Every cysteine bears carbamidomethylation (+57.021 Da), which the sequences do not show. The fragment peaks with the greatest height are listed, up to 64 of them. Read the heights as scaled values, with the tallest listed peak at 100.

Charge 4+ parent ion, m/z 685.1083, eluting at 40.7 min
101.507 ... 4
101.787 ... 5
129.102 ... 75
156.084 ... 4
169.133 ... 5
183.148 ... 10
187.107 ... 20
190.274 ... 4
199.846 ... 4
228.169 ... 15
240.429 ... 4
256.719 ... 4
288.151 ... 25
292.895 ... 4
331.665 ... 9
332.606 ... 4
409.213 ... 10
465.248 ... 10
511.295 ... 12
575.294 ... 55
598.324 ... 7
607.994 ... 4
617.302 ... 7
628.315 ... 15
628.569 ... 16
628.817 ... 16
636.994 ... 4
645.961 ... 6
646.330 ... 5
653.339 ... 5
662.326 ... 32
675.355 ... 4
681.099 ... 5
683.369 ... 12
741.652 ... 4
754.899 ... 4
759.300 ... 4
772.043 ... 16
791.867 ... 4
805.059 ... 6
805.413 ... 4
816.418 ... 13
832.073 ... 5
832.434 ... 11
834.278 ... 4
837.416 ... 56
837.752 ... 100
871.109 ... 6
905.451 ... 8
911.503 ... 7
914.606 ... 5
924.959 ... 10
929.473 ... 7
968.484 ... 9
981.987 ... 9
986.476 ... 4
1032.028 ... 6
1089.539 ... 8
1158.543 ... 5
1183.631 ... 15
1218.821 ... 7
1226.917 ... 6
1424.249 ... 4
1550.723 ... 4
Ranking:
1. KVPVHDVTDASKVKCSGPGLSPGM[+15.9949]VR [90%]
Formula: C116H197N35O37S2
Calculated mass: 2736.4051 Da
Precursor error: -0.4 ppm
Cleavages seen: 8 of 25
Source protein: Filamin-A (FLNA, P21333)
Location: 1439-1464
Order not fixed by the main ion series: K1-V2, H5-V7, T8-G17, G19-L20, P22-R26
Peak identities: [(575.294, "y5"), (288.151, "y5 2+"), (662.326, "y6"), (331.665, "y6 2+"), (832.434, "y8"), (929.473, "y9"), (465.248, "y9 2+"), (981.987, "y19 2+"), (772.043, "y22 3+"), (805.059, "y23 3+"), (837.416, "y24 3+"), (628.315, "y24 4+"), (228.169, "b2"), (511.295, "y5-CH4SO"), (598.324, "y6-CH4SO"), (968.484, "y10-H2O"), (628.569, "y24 4+ iso1"), (628.817, "y24 4+ iso2"), (837.752, "y24 3+ iso1")]

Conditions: The sample was prepared from Homo sapiens. Fragment ions were generated by HCD.